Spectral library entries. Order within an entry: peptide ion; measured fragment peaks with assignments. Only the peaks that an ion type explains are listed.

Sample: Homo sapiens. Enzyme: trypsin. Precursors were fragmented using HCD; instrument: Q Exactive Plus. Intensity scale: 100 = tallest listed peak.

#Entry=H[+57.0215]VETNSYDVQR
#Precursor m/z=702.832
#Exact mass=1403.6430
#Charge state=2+
peak_mz	Abund	ion
101.071	12	imm(Q)
102.055	9	imm(E)
110.072	23	imm(H)
136.076	13	imm(Y)
167.093	100	a1
175.119	49	y1
266.161	69	a2
294.156	39	b2
402.247	15	y3
444.209	9	VETN internal
662.321	8	y5-H2O
693.817	12	prec-H2O 2+
767.359	8	y6
881.406	8	y7
982.456	14	y8
1003.415	7	b8
1093.487	8	y9-H2O
1111.501	64	y9
1210.573	30	y10
$$$$
Conf.: highly likely, 85%
Alternatives: [+57.0215]-HVETNSYDVQR (less likely, 5%)